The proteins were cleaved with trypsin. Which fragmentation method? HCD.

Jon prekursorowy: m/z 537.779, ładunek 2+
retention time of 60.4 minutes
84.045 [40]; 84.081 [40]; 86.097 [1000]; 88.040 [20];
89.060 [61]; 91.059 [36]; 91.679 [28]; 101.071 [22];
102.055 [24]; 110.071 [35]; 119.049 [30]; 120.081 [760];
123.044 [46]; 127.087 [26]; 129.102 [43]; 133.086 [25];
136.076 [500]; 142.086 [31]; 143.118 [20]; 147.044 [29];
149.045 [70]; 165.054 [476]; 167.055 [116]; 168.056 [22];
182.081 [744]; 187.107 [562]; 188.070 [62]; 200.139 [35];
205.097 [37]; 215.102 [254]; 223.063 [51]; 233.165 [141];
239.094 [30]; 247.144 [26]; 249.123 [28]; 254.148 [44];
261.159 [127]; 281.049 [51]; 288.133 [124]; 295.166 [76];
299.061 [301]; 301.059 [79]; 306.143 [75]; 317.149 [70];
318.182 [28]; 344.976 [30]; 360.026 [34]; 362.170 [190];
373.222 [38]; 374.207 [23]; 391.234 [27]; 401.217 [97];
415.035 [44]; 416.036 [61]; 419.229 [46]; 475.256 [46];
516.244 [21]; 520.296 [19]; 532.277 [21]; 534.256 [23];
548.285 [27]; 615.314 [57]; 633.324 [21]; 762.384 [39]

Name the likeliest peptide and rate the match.
DVFLGTFLY
Chance of being right: 0.99

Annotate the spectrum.
L/I immonium (86.097); a1 (88.040); F immonium (120.081); Y immonium (136.076); y1 (182.081); a2 (187.107); b2 (215.102); int(FL-CO) (233.165); int(VF) (247.144); int(TF) (249.123); int(FL) (261.159); int(GTF-H2O) (288.133); y2 (295.166); int(GTF) (306.143); int(FLG) (318.182); b3 (362.170); int(FLGT) (419.229); b4 (475.256); b5 (532.277); b6-H2O (615.314); b6 (633.324); b7-H2O (762.384)

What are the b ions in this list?
b2, b3, b4, b5 and b6.

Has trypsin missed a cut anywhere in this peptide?
Missed cleavages: none.

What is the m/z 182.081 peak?
m/z 182.081 is labelled y1, which refers to the last residue (Y), charge 1+.